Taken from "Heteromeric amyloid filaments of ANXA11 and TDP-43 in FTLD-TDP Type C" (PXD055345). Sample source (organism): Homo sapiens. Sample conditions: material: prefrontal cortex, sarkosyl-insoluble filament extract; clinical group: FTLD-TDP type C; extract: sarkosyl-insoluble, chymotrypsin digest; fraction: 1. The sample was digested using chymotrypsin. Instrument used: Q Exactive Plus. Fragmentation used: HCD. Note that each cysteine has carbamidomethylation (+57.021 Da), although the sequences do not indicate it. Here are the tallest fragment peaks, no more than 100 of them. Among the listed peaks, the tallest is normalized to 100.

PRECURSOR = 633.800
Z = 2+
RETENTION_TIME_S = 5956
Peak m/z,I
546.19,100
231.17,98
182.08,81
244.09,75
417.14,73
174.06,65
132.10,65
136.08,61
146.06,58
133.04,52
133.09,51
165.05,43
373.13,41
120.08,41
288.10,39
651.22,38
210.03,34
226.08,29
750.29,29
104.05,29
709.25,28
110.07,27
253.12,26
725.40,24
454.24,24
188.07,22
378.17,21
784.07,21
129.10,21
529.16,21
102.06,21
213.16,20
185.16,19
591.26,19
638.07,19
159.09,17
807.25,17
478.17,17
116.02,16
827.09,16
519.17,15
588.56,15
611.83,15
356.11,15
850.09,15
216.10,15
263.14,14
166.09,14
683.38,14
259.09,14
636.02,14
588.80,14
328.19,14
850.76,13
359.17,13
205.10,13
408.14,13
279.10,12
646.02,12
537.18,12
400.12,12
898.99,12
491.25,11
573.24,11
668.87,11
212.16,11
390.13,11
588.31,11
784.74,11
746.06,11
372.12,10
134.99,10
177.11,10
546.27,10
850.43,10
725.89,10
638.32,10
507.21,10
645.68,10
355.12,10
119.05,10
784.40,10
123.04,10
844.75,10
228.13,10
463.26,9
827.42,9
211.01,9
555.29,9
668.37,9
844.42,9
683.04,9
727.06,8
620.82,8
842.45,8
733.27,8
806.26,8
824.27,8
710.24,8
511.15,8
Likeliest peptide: [Acetyl]-MNEEYDVIVL
Confidence in the match: 99%
Modifications: acetylation on the N-terminus
Molecular formula: C56H87N11O20S
Share of listed intensity explained: 39%
Bonds covered: 7 of 9
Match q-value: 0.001
Source protein: Rab GDP dissociation inhibitor beta (GDI2, P50395)
Stretches of unproven order: D6-I8
Explained peaks:
- y1, 132.10
- y2, 231.17
- b1, 174.06
- b2, 288.10
- b3, 417.14
- b4, 546.19
- b5, 709.25
- y2-H2O, 213.16
- b3-NH3, 400.12
- b4-NH3, 529.16
- b6-H2O, 806.26
- b6-NH3, 807.25
- a1, 146.06
- DVI internal, 328.19
- NEE-H2O internal, 355.12
- NEE internal, 373.13
- YDV internal, 378.17
- EYD-H2O internal, 390.13
- EYD internal, 408.14
- YDVI internal, 491.25
- EYDV internal, 507.21
- EEYD internal, 537.18
- Imm-E, 102.06
- Imm-M, 104.05
- Imm-Y, 136.08